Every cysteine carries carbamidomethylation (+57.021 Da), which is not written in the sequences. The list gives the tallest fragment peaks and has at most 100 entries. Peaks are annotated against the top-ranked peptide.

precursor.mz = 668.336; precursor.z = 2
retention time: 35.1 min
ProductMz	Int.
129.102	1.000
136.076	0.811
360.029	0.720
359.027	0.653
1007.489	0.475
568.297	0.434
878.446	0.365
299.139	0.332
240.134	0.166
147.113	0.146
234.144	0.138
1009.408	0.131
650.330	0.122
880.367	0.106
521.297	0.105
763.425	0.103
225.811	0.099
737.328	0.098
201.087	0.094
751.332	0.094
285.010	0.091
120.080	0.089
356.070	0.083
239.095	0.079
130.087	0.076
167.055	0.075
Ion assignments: 129.102 (y1-18); 1007.489 (y9); 568.297 (y10(2+)); 878.446 (y8); 147.113 (y1); 234.144 (y2); 650.330 (y6); 521.297 (y5); 763.425 (y7); 201.087 (b2); 130.087 (y1-17)
Best match: AEKEDLESSLSK
Chance of being right: 99%
Could also be: none found
Modified residues: none
Chemical formula: C55H94N14O24
Theoretical neutral mass: 1334.6565 Da
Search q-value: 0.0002
From protein: ACB domain-containing protein (LOC101247861, A0A3Q7F802)
Species: Solanum lycopersicum
Precursor neutral mass: 1334.657 Da
Stretches of unproven order: A1-E2, S8-L10

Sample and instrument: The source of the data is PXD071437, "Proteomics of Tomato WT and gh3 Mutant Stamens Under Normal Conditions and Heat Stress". Source species: Solanum lycopersicum. Conditions of this sample: strain: Micro-Tom; material: stamens from 10 mm floral buds. The protease here was trypsin. Instrument | Q Exactive.